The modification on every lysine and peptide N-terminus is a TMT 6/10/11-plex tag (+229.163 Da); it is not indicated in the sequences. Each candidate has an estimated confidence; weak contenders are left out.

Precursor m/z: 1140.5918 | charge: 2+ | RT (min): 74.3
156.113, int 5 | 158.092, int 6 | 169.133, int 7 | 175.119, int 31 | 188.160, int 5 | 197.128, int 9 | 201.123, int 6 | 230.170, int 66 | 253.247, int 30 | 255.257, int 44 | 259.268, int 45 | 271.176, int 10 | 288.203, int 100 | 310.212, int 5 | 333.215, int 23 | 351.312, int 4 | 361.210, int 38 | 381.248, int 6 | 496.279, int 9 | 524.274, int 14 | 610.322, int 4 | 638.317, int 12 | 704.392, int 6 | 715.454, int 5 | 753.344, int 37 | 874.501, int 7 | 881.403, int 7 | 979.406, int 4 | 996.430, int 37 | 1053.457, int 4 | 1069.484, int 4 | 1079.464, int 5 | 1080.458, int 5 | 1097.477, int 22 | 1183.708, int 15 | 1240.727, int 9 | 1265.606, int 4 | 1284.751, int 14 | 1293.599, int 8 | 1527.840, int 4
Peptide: MYNDQDTPVIAVSLTDIR - 0.99
Mods: only the fixed ones
Theoretical neutral mass: 2279.1670 Da
Matched intensity: 78%
Cleavages seen: 12 of 17
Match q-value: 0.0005
Precursor neutral mass: 2279.169 Da
Termini: one end was not made by the enzyme
Order taken from the database: P8-V9, A11-V12, S13-D16
Peak identities: 175.12 y1+ +R, 288.20 y2+ +I, 704.39 y6+, 874.50 y8+ +AV, 1183.71 y11+ +PVI, 1284.75 y12+ +T, 1527.84 y14+ +QD, 361.21 b1+ +M, 524.27 b2+ +Y, 638.32 b3+ +N, 753.34 b4+ +D, 881.40 b5+ +Q, 996.43 b6+ +D, 1097.48 b7+ +T, 1293.60 b9+ +PV, 158.09 y1-NH3+, 271.18 y2-NH3+, 979.41 b6-NH3+, 1079.46 b7-H2O+, 1080.46 b7-NH3+, 333.22 a1+, 496.28 a2+, 610.32 a3+, 1069.48 a7+, 1265.61 a9+, 169.13 int(PV-CO), 197.13 int(PV), 201.12 int(SL), 310.21 int(PVI), 381.25 int(PVIA), 230.17 intact tag

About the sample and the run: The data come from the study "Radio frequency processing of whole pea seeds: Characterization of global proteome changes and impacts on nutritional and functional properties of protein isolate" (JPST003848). Biological source: Lathyrus oleraceus subsp. oleraceus. Sample conditions: material: seed protein isolate. Digestion was done with trypsin. Spectra from Q Exactive.